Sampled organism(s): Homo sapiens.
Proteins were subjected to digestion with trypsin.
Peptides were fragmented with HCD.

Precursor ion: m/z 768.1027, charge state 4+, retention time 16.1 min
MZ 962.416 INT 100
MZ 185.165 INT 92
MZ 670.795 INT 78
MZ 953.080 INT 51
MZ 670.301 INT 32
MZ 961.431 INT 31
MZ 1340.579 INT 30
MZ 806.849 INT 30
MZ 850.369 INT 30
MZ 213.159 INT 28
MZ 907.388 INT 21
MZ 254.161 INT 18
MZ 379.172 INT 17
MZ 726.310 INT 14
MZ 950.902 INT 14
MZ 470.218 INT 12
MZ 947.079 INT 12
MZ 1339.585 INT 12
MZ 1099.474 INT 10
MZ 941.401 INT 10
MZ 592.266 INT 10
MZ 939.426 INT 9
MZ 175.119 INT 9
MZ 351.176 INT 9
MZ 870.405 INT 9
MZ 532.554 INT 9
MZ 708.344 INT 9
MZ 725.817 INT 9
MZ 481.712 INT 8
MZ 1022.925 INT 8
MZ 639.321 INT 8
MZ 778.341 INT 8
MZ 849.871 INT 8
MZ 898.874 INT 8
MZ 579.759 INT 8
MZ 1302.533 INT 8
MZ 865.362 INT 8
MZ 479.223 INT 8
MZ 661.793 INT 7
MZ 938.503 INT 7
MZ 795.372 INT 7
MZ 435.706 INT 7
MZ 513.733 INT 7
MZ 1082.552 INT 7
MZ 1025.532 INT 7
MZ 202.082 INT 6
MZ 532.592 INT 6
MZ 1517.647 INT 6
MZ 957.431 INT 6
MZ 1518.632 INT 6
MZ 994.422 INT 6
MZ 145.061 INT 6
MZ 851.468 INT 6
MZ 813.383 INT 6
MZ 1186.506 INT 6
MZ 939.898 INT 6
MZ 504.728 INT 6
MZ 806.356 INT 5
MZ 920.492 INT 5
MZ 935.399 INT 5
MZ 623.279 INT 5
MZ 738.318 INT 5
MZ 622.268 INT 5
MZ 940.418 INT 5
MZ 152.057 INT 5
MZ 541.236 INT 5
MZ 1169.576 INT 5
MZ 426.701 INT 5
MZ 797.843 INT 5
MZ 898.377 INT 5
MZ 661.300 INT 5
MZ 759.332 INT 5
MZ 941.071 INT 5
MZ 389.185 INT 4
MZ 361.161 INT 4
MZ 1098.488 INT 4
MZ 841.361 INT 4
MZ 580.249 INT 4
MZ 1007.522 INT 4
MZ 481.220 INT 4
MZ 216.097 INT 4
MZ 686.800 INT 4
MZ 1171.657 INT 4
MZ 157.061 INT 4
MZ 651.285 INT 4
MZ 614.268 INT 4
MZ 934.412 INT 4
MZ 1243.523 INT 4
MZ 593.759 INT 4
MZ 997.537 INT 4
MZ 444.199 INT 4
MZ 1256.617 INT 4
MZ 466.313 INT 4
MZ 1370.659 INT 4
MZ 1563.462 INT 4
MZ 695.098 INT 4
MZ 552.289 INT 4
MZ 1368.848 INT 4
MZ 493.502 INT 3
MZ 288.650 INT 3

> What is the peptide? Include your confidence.
LVPRPGSGSSSGSSNSGSQPGSHPGSQ[Deamidated]SGSGER 0.99

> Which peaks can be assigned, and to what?
175.119 y1 | 592.266 y6 | 361.161 y7^2 | 865.362 y9 | 962.416 y10 | 481.712 y10^2 | 1099.474 y11 | 1186.506 y12 | 593.759 y12^2 | 1243.523 y13 | 622.268 y13^2 | 1340.579 y14 | 670.795 y14^2 | 778.341 y16^2 | 806.849 y17^2 | 850.369 y18^2 | 907.388 y19^2 | 950.902 y20^2 | 994.422 y21^2 | 1022.925 y22^2 | 1302.533 y29^2 | 953.080 y31^3 | 213.159 b2 | 466.313 b4 | 851.468 b9 | 938.503 b10 | 1025.532 b11 | 1082.552 b12 | 1169.576 b13 | 1256.617 b14 | 1370.659 b15 | 216.097 y4-NH3^2 | 541.236 y11-H2O^2 | 661.793 y14-H2O^2 | 725.817 y15-H2O^2 | 726.310 y15-NH3^2 | 797.843 y17-H2O^2 | 841.361 y18-H2O^2 | 898.377 y19-H2O^2 | 898.874 y19-NH3^2 | 920.492 b10-H2O | 1007.522 b11-H2O | 185.165 a2 | 997.537 a11 | 145.061 int(GS) | 202.082 int(SN) | 254.161 int(PR) | 379.172 int(PGSH) | 552.289 int(PRPGSG)

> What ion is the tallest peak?
The ion observed at m/z 962.416 is y10. It represents the last 10 residues (PGSQSGSGER), charge 1+.

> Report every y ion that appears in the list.
y1, y6, y7, y9, y10, y11, y12, y13, y14, y16, y17, y18, y19, y20, y21, y22, y29 and y31.

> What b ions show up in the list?
b2, b4, b9, b10, b11, b12, b13, b14 and b15.